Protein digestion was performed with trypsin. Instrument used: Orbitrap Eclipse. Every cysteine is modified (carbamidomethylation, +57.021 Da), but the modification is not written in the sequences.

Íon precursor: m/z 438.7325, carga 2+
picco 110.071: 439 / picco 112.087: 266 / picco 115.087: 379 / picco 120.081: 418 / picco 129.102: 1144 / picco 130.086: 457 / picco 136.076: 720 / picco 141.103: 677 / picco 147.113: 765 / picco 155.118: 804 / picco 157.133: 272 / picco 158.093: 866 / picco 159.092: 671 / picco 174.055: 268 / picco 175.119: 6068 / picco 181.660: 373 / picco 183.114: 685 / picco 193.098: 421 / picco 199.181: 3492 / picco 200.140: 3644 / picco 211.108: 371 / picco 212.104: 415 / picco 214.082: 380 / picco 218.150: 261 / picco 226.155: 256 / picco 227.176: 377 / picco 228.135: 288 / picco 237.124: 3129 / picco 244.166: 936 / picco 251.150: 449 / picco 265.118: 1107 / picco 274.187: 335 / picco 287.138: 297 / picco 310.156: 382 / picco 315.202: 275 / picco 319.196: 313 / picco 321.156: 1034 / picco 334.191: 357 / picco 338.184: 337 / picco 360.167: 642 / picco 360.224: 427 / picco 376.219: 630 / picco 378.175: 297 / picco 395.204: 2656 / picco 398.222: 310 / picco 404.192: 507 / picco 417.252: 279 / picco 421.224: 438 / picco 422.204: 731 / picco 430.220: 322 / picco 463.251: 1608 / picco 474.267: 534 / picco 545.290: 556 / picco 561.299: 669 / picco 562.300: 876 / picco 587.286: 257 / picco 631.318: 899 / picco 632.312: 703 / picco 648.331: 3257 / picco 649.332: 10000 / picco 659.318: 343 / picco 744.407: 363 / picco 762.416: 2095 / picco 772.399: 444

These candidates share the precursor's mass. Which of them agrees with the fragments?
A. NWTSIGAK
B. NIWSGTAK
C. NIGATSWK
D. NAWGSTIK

Option B. For the b and y ions, the match counts are 4 for A, 9 for B, 4 for C and 2 for D.

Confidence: confident, 99%
Peak labels:
y6	649.332
a2	200.140
y7	762.416
y5	463.251
y1-H2O	129.102
y6-H2O	631.318
y1	147.113
immonium W	159.092
y4	376.219
y1-NH3	130.086
b2-NH3	211.108
y7-H2O	744.407
b6	659.318
prec-NH3^2	430.220
y3	319.196
b2	228.135
y2	218.150